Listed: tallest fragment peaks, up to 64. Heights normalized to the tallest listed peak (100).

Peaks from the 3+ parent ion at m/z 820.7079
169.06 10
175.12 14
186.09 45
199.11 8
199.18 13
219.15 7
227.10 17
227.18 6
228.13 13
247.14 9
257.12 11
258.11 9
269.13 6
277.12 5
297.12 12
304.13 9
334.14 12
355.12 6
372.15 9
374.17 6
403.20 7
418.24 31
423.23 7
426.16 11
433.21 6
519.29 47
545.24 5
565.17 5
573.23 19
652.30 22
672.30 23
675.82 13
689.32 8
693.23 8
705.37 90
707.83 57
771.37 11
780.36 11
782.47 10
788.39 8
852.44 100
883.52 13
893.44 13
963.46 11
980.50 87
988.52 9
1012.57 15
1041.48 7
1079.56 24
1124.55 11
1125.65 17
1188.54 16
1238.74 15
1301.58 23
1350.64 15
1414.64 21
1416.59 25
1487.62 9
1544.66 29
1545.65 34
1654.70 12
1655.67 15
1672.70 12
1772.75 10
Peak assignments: {"175.12": "y1 +R", "418.24": "y4 +GSV", "519.29": "y5 +T", "705.37": "y6 +W", "852.44": "y7 +F", "980.50": "y8 +Q", "1079.56": "y9 +V", "1301.58": "y10 +C(+119.00)", "1416.59": "y11 +D", "1487.62": "y12 +A", "1544.66": "y13 +G", "1672.70": "y14 +Q", "186.09": "b2 +AN", "257.12": "b3 +A", "689.32": "b7", "788.39": "b8 +V", "963.46": "y8-NH3", "1654.70": "y14-H2O", "1655.67": "y14-NH3", "297.12": "b4-NH3", "426.16": "b5-NH3", "573.23": "b6-NH3", "672.30": "b7-NH3", "771.37": "b8-NH3", "219.15": "internal FV-CO", "228.13": "internal VQ", "247.14": "internal FV", "258.11": "internal AGE", "277.12": "internal EF", "334.14": "internal GEF", "372.15": "internal NAGE", "433.21": "internal GEFV", "565.17": "internal DC(+119.00)VQ", "1545.65": "y13 13C"}
Best match: ANAGEFVVQGADC(+119.00)VQFWTGSVR
Certainty: 90%
Molecular formula: C106H158N30O34S2; Precursor error: +0.8 ppm; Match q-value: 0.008; Taxon: Sordaria macrospora; Neutral mass: 2459.102 Da; Stretches of unproven order: A1-N2, G4-V7, G19-V21

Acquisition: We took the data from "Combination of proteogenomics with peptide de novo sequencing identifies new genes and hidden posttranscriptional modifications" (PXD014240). Organism(s): Sordaria macrospora. Protein digestion was performed with trypsin.